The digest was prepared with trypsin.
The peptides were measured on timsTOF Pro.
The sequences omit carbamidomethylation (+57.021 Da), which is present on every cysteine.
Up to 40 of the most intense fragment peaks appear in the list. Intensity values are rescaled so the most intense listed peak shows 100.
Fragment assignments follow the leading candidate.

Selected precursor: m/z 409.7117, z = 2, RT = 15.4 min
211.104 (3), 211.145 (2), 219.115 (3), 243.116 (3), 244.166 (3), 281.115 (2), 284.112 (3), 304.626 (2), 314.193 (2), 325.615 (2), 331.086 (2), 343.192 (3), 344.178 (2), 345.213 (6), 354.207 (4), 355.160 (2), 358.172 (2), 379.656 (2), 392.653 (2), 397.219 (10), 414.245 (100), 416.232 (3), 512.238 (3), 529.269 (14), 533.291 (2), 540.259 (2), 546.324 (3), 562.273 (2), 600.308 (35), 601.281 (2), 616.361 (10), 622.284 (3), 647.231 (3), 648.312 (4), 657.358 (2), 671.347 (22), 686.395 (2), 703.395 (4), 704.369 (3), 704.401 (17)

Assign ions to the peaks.
414.245 y4, 600.308 y6, 671.347 y7, 529.269 y5, 397.219 y4-NH3, 512.238 y5-NH3, 219.115 b2, 355.160 internal AADP

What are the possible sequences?
FAADPAAR (prob. 99%)

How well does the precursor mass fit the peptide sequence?
Error in ppm: +0.7 (calculated m/z 409.7114).